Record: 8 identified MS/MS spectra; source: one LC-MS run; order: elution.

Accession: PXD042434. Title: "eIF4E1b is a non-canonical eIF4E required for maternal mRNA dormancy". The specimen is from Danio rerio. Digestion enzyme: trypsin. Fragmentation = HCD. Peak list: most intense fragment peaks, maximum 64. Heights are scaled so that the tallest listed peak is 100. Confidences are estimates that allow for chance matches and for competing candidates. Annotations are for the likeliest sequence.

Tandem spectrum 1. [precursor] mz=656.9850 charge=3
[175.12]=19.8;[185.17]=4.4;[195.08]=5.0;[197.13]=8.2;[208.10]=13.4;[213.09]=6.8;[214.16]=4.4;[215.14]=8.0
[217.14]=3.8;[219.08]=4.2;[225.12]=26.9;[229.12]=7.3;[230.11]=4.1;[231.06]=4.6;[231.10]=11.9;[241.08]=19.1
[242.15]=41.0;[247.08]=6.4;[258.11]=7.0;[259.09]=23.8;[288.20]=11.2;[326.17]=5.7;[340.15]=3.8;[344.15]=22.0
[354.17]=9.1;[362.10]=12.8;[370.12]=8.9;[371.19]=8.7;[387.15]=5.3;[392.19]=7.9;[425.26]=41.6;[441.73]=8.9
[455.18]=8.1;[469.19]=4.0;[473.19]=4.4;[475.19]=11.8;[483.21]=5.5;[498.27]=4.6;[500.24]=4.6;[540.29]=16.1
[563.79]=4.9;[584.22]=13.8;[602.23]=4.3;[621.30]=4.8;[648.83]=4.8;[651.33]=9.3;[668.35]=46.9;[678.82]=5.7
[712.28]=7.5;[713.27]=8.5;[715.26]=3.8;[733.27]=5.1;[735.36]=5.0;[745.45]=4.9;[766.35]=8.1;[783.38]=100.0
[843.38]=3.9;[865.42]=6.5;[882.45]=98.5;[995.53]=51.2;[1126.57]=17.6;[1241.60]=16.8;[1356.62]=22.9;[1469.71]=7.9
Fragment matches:
- 175.12: y1 +R
- 288.20: y2 +L
- 425.26: y3 +H
- 540.29: y4 +D
- 668.35: y5 +Q
- 783.38: y6 +D
- 392.19: y6^2
- 882.45: y7 +V
- 441.73: y7^2
- 995.53: y8 +L
- 498.27: y8^2
- 1126.57: y9 +M
- 563.79: y9^2
- 1241.60: y10 +D
- 621.30: y10^2
- 1356.62: y11 +D
- 678.82: y11^2
- 1469.71: y12 +L
- 735.36: y12^2
- 242.15: b2 +LQ
- 371.19: b3 +Q[+0.9840]
- 500.24: b4 +E
- 843.38: b7 +LDD
- 651.33: y5-NH3
- 326.17: y5-NH3^2
- 766.35: y6-NH3
- 865.42: y7-NH3
- 225.12: b2-NH3
- 354.17: b3-NH3
- 483.21: b4-NH3
- 214.16: a2
- 219.08: int DM-CO
- 229.12: int LD
- 230.11: int QQ[+0.9840]-CO
- 231.06: int DD
- 231.10: int Q[+0.9840]E-CO
- 241.08: int Q[+0.9840]E-H2O
- 247.08: int DM
- 258.11: int QQ[+0.9840]
- 259.09: int Q[+0.9840]E
- 344.15: int LDD
- 362.10: int DDM
- 387.15: int QQ[+0.9840]E
- 473.19: int ELDD
- 475.19: int LDDM
Top candidate: LQQ[+0.9840]ELDDMLVDQDHLR
ID confidence: 99%
Error: +3.7 ppm | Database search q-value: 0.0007 | Precursor neutral mass: 1967.933 Da

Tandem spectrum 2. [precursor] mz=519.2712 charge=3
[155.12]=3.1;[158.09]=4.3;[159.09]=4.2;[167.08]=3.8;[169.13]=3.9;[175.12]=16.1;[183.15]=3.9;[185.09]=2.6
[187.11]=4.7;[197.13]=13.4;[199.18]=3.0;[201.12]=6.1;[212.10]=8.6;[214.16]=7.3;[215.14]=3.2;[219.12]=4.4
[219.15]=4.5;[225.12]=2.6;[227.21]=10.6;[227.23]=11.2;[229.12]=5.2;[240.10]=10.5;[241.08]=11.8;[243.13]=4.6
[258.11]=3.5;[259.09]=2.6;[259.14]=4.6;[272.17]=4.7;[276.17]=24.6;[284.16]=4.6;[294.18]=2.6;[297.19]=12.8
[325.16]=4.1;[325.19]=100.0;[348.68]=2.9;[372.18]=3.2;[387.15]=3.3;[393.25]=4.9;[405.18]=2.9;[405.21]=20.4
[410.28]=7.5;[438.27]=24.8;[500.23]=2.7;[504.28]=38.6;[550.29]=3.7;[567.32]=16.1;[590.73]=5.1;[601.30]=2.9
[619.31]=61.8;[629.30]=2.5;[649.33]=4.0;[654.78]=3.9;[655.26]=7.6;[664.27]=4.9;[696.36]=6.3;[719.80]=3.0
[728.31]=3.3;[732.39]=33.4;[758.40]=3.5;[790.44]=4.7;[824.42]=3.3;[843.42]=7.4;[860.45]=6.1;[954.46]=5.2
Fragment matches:
- 175.12: y1 +R
- 276.17: y2 +T
- 405.21: y3 +E
- 504.28: y4 +V
- 619.31: y5 +D
- 732.39: y6 +L
- 860.45: y7 +Q
- 197.13: b2 +[+26.0157]-IG
- 325.19: b3 +Q
- 438.27: b4 +L
- 567.32: b5 +E
- 696.36: b6 +E
- 824.42: b7 +Q
- 158.09: y1-NH3
- 259.14: y2-NH3
- 601.30: y5-H2O
- 843.42: y7-NH3
- 550.29: b5-NH3
- 169.13: a2
- 297.19: a3
- 410.28: a4
- 201.12: int LD-CO
- 215.14: int LE-CO
- 225.12: int LE-H2O
- 229.12: int LD
- 240.10: int EQ-H2O
- 241.08: int EE-H2O
- 243.13: int LE
- 258.11: int EQ
- 259.09: int EE
- 372.18: int LEE
- 387.15: int EEQ
- 500.23: int QLEE
Top candidate: [+26.0157]-IGQLEEQLDVETR
ID confidence: 90%
Error: +1.8 ppm | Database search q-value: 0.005 | Precursor neutral mass: 1554.792 Da

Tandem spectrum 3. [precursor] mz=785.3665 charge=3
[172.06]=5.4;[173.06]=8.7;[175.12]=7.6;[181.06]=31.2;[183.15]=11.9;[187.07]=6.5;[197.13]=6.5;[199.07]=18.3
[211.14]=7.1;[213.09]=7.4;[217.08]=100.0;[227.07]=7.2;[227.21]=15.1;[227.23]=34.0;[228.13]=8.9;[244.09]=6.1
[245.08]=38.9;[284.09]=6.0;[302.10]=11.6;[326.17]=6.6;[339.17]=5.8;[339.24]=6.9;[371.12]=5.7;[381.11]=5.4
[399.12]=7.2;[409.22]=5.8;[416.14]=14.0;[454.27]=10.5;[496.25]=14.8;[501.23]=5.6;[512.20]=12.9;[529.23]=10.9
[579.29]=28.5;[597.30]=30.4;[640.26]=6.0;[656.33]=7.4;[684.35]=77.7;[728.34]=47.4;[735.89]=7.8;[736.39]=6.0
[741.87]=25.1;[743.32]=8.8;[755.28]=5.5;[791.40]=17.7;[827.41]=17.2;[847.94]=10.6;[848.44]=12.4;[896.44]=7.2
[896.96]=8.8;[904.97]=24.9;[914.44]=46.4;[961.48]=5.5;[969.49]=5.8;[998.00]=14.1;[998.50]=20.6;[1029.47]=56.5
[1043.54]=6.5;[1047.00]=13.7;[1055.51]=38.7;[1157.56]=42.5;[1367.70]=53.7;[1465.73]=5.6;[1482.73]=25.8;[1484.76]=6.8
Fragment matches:
- 175.12: y1 +R
- 409.22: y3 +AY
- 496.25: y4 +S
- 597.30: y5 +T
- 728.34: y6 +M
- 827.41: y7 +V
- 914.44: y8 +S
- 1029.47: y9 +D
- 1157.56: y10 +K
- 579.29: y10^2
- 1367.70: y12 +PI
- 684.35: y12^2
- 1482.73: y13 +D
- 741.87: y13^2
- 791.40: y14^2 +V
- 847.94: y15^2 +L
- 904.97: y16^2 +N
- 969.49: y17^2 +E
- 998.00: y18^2 +G
- 1055.51: y19^2 +N[+0.9840]
- 245.08: b2 +DE
- 1047.00: y19-NH3^2
- 227.07: b2-H2O
- 399.12: b4-H2O
- 755.28: b7-H2O
- 217.08: a2
- 173.06: int N[+0.9840]G
- 183.15: int PI-CO
- 187.07: int GE
- 211.14: int PI
- 213.09: int DP
- 228.13: int NL
- 244.09: int EN
- 284.09: int EN[+0.9840]G-H2O
- 302.10: int EN[+0.9840]G
- 326.17: int DPI
- 339.24: int PIK
- 416.14: int N[+0.9840]GEN
- 454.27: int DPIK
- 848.44: y15^2 13C
- 998.50: y18^2 13C
Top candidate: DEN[+0.9840]GENLVDPIKDSVMTSAYR
ID confidence: 85%
Error: +1.4 ppm | Precursor neutral mass: 2353.078 Da

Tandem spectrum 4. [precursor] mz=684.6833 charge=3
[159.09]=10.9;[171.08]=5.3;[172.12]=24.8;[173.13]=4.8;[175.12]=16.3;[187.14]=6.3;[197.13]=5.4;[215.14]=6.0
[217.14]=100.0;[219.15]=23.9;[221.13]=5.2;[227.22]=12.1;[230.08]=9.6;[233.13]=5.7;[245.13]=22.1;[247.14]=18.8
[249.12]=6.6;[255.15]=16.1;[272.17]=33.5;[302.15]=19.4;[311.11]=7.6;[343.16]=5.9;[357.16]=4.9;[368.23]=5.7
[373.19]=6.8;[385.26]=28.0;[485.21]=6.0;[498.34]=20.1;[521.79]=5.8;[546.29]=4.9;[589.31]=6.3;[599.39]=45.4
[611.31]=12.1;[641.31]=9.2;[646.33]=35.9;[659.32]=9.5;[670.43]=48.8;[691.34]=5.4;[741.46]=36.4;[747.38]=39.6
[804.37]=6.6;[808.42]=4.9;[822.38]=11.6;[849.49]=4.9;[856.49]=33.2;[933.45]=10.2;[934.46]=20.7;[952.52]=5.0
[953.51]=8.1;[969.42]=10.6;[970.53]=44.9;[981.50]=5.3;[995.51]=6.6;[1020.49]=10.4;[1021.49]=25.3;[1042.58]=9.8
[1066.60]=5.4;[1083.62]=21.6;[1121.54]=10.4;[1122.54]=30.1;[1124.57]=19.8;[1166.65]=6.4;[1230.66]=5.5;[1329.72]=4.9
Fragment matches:
- 175.12: y1 +R
- 272.17: y2 +P
- 385.26: y3 +L
- 498.34: y4 +I
- 599.39: y5 +T
- 670.43: y6 +A
- 741.46: y7 +A
- 856.49: y8 +D
- 970.53: y9 +N
- 1083.62: y10 +I
- 1230.66: y11 +M[+15.9949]
- 245.13: b2 +MI
- 302.15: b3 +G
- 373.19: b4 +A
- 659.32: b8
- 822.38: b9 +Y
- 969.42: b10 +M[+15.9949]
- 255.15: y2-NH3
- 368.23: y3-NH3
- 952.52: y9-H2O
- 953.51: y9-NH3
- 1066.60: y10-NH3
- 1166.65: y11-CH4SO
- 1329.72: y12-CH4SO
- 641.31: b8-H2O
- 804.37: b9-H2O
- 217.14: a2
- 187.14: int TI-CO
- 197.13: int TI-H2O
- 215.14: int TI
- 230.08: int ND
- 311.11: int YM[+15.9949]
- 343.16: int IND
Top candidate: MIGAAGSAYM[+15.9949]INDAATILPR
ID confidence: 99%
Error: +4.9 ppm | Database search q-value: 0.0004 | Precursor neutral mass: 2051.028 Da | Termini: one end was not made by the enzyme

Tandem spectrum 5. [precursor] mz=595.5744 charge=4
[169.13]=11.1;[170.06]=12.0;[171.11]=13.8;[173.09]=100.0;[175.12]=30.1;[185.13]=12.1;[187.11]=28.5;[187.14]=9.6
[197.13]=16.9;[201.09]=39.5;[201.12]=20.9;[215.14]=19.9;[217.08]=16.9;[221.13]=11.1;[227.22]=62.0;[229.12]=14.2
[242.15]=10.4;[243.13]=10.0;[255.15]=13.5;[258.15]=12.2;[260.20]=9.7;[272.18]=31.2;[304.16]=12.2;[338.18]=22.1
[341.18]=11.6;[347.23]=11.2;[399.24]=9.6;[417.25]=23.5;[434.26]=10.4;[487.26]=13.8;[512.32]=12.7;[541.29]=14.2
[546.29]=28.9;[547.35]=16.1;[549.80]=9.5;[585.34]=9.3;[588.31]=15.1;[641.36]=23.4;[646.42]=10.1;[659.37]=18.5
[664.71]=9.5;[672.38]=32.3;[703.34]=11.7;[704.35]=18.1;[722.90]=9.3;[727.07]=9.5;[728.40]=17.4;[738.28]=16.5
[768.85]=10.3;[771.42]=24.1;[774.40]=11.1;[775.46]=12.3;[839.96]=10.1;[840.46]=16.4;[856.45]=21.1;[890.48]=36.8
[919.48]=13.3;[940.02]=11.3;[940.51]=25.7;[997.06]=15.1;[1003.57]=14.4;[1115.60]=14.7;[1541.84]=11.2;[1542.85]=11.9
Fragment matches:
- 260.20: y2 +IK
- 347.23: y3 +S
- 434.26: y4 +S
- 547.35: y5 +L
- 646.42: y6 +V
- 775.46: y7 +E
- 890.48: y8 +D
- 1003.57: y9 +L
- 672.38: y12^2 +PDK
- 722.90: y13^2 +T
- 1541.84: y14 +P
- 771.42: y14^2
- 839.96: y15^2 +H
- 940.02: y17^2 +SL
- 664.71: y18^3 +L
- 201.09: b2 +AE
- 173.09: a2
- 338.18: int SLH
- 341.18: int PDK
- 840.46: y15^2 13C
- 940.51: y17^2 13C
- 1542.85: y14 13C
Top candidate: AEWLSLHPTPDKLDEVLSSIK as its M+1 isotope
ID confidence: 99%
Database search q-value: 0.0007 | Precursor neutral mass: 2378.268 Da (M+1 peak)

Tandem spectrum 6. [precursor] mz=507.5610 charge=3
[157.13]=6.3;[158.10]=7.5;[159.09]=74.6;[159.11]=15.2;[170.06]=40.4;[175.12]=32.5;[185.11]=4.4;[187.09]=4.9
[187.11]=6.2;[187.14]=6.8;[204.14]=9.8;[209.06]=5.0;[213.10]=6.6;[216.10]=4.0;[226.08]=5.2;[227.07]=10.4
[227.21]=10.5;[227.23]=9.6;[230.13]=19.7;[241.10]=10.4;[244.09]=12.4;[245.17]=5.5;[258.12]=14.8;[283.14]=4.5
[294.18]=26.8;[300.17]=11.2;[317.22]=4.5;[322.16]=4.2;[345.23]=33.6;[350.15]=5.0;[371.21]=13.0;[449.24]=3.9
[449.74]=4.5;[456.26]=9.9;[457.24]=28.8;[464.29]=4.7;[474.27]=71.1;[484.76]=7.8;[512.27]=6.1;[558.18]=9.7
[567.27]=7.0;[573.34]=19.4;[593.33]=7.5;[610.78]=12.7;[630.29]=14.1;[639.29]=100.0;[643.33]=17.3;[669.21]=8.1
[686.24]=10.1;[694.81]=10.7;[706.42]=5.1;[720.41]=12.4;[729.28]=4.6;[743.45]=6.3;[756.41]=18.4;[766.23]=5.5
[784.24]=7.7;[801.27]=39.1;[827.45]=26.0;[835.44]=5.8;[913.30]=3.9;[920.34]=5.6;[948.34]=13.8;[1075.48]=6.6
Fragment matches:
- 175.12: y1 +R
- 345.23: y3 +GL
- 474.27: y4 +E
- 573.34: y5 +V
- 720.41: y6 +F
- 835.44: y7 +D
- 567.27: y9^2 +FE[+21.9819]
- 610.78: y10^2 +S
- 639.29: y11^2 +G
- 244.09: b2 +DQ
- 686.24: b6
- 801.27: b7 +D
- 948.34: b8 +F
- 456.26: y4-H2O
- 457.24: y4-NH3
- 630.29: y11-H2O^2
- 694.81: y12-NH3^2
- 226.08: b2-H2O
- 227.07: b2-NH3
- 669.21: b6-NH3
- 784.24: b7-NH3
- 216.10: a2
- 920.34: a8
Top candidate: DQGSFEDFVEGLR with a sodium ion in place of a proton (+21.982 Da) (unlocalised)
ID confidence: 90%
Precursor neutral mass: 1519.661 Da

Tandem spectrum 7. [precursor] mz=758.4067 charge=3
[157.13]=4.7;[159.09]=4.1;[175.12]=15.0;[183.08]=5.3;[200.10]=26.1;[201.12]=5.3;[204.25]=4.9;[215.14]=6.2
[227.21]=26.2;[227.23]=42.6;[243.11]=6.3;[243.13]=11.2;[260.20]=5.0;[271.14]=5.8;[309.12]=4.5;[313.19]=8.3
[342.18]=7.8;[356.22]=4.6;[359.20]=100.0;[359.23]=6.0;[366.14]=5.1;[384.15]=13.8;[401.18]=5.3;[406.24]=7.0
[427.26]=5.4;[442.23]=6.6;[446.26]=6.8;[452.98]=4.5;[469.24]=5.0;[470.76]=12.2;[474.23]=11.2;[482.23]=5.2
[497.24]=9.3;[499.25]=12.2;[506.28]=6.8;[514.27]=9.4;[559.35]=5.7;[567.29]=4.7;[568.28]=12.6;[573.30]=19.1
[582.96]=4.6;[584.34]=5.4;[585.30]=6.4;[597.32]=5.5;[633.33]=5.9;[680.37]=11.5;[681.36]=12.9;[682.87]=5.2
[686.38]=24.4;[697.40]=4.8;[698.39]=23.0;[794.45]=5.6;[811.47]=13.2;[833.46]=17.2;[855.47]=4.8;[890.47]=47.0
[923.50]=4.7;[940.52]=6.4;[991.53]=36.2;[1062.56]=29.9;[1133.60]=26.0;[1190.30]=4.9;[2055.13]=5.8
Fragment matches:
- 175.12: y1 +R
- 359.20: y3 +PS
- 474.23: y4 +D
- 573.30: y5 +V
- 686.38: y6 +I
- 833.46: y7 +F
- 890.47: y8 +G
- 991.53: y9 +T
- 1062.56: y10 +A
- 1133.60: y11 +A
- 243.11: b2 +QN
- 401.18: b4 +TG
- 514.27: b5 +I
- 585.30: b6 +A
- 698.39: b7 +L
- 811.47: b8 +L
- 940.52: b9 +E
- 342.18: y3-NH3
- 384.15: b4-NH3
- 497.24: b5-NH3
- 568.28: b6-NH3
- 680.37: b7-H2O
- 681.36: b7-NH3
- 794.45: b8-NH3
- 923.50: b9-NH3
- 200.10: int AQ
- 215.14: int LE-CO
- 243.13: int LE
- 271.14: int AQA
- 356.22: int LLE
- 427.26: int ALLE
- 442.23: int LEAQ
Top candidate: QNTGIALLEAQAATGFIVDPSR as its M+1 isotope
ID confidence: 99%
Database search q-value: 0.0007 | Precursor neutral mass: 2272.198 Da (M+1 peak)

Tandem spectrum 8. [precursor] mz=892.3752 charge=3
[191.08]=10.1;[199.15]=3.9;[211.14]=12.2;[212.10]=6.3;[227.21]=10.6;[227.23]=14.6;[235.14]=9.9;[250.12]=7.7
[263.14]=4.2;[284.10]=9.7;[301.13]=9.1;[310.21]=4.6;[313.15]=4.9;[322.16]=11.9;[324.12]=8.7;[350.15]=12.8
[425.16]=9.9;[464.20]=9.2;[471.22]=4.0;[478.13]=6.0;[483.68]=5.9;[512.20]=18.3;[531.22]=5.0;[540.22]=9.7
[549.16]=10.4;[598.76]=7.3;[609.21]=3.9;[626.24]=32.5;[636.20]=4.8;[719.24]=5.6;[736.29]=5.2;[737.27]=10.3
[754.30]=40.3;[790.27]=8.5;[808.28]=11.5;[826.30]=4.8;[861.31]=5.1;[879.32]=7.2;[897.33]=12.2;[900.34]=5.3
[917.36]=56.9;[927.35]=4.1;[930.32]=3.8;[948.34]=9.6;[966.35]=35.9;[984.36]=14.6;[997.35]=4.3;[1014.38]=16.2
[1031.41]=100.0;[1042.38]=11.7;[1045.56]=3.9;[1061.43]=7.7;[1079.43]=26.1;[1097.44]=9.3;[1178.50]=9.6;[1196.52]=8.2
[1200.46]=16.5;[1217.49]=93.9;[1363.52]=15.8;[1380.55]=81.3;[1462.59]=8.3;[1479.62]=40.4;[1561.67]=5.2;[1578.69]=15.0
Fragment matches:
- 324.12: y2 +C[+45.9877]R
- 425.16: y3 +T
- 512.20: y4 +S
- 626.24: y5 +N
- 754.30: y6 +Q
- 917.36: y7 +Y
- 1031.41: y8 +N
- 1217.49: y9 +W
- 1380.55: y10 +Y
- 1479.62: y11 +V
- 1578.69: y12 +V
- 826.30: b9
- 897.33: b10 +A
- 984.36: b11 +S
- 1097.44: b12 +I
- 1196.52: b13 +V
- 609.21: y5-NH3
- 736.29: y6-H2O
- 737.27: y6-NH3
- 900.34: y7-NH3
- 1014.38: y8-NH3
- 1200.46: y9-NH3
- 1363.52: y10-NH3
- 1462.59: y11-NH3
- 1561.67: y12-NH3
- 478.13: b5-H2O
- 549.16: b6-H2O
- 636.20: b7-H2O
- 808.28: b9-H2O
- 879.32: b10-H2O
- 966.35: b11-H2O
- 1079.43: b12-H2O
- 1178.50: b13-H2O
- 199.15: int VV
- 235.14: int VY-CO
- 263.14: int VY
- 301.13: int WN
- 322.16: int YW-CO
- 350.15: int YW
- 464.20: int YWN
Top candidate: C[+45.9877]GMGTASTAASIVVYWNYQNSTC[+45.9877]R
ID confidence: 90%
Precursor neutral mass: 2674.104 Da